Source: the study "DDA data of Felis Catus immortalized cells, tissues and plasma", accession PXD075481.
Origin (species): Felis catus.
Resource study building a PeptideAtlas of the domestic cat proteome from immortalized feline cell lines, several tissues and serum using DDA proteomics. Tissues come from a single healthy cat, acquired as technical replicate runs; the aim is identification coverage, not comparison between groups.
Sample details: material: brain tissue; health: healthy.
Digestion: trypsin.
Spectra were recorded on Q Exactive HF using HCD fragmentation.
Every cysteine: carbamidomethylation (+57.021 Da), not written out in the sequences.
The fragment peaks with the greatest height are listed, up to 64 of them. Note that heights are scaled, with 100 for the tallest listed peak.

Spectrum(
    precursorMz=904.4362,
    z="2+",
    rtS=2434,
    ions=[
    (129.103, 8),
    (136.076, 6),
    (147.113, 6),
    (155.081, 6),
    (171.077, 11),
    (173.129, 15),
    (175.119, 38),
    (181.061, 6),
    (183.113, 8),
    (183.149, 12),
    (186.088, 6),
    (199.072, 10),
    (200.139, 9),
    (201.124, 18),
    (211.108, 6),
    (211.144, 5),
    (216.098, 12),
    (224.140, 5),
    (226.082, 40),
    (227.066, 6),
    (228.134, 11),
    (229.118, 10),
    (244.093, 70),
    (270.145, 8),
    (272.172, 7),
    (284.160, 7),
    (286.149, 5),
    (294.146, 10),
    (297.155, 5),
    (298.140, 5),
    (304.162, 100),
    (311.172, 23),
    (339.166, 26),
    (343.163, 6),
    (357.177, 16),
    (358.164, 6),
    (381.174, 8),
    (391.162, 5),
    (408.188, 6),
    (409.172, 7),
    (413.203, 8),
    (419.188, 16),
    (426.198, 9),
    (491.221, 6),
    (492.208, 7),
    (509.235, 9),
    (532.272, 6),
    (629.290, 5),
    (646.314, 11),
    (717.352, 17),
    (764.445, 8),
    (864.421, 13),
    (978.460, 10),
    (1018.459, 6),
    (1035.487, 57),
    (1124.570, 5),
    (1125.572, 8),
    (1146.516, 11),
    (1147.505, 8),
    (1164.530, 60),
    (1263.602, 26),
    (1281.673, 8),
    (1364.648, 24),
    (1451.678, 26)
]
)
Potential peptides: {"ENLSTVEGNFANIDER": "near certain"}
PTMs: none; Elemental formula: C75H118N22O30; Calculated mass: 1806.8384 Da; Matched intensity: 76%; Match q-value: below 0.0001; Taxon: Felis catus; Neutral mass: 1806.858 Da; Residues whose order the peaks leave open: E1-N2
Matched peaks: int(LS-CO) (173.129); y(1) (175.119); int(LS-H2O) (183.113); int(AN) (186.088); int(NL-CO) (200.139); int(LS) (201.124); int(VE-H2O) (211.108); a(2) (216.098); b(2)-H2O (226.082); b(2)-NH3 (227.066); int(NL) (228.134); int(VE) (229.118); b(2) (244.093); y(2)-H2O (286.149); y(2) (304.162); b(3)-H2O (339.166); int(NID) (343.163); b(3) (357.177); int(IDE) (358.164); y(3) (419.188); b(4)-H2O (426.198); y(4) (532.272); y(5)-NH3 (629.290); y(5) (646.314); y(6) (717.352); y(7) (864.421); y(8) (978.460); y(9)-NH3 (1018.459); y(9) (1035.487); y(10)-H2O (1146.516); y(10)-NH3 (1147.505); y(10) (1164.530); y(11) (1263.602); y(12) (1364.648); y(13) (1451.678)